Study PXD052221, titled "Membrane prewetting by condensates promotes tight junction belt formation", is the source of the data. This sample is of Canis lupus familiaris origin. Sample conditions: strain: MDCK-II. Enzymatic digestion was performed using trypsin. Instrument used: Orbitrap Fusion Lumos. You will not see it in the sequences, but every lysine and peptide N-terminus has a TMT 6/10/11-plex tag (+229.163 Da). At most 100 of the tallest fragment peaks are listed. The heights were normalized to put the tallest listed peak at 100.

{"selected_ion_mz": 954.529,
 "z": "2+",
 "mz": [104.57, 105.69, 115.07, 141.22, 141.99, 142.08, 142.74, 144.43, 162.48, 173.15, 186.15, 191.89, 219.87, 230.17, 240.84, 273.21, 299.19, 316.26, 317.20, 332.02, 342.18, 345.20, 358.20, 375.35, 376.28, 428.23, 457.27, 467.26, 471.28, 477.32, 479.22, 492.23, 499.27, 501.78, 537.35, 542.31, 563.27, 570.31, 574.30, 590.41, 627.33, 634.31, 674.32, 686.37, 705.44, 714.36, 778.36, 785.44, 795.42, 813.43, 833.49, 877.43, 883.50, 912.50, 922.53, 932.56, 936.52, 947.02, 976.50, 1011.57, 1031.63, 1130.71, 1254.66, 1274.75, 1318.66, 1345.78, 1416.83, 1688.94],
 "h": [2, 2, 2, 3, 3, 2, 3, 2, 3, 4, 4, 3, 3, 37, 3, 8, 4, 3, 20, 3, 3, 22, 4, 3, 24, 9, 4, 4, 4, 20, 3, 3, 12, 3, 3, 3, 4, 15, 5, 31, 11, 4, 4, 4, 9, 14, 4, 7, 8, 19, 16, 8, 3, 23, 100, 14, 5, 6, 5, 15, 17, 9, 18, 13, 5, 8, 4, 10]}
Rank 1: DM(+15.99)AAGSVVVQDITK
Posterior probability: 99%
PTMs: oxidation on M2
Chemical formula: C76[13C]8H144N18[15N]2O27S
Calculated mass: 1907.0440 Da
Bonds covered: 12 of 13
Marked peaks: cleaved tag 230.17 | a1 317.20 | b1 345.20 | y1 376.28 | b2-CH4SO 428.23 | y2 477.32 | b2 492.23 | b3-CH4SO 499.27 | b3 563.27 | b4-CH4SO 570.31 | y3 590.41 | b5-CH4SO 627.33 | b4 634.31 | y4 705.44 | b6-CH4SO 714.36 | b6 778.36 | b7-CH4SO 813.43 | y5 833.49 | b7 877.43 | b8-CH4SO 912.50 | prec-CH4SO++ 922.53 | y6 932.56 | b8 976.50 | b9-CH4SO 1011.57 | y7 1031.63 | y8 1130.71 | b11-CH4SO 1254.66 | y10 1274.75 | b11 1318.66 | y11 1345.78 | y12 1416.83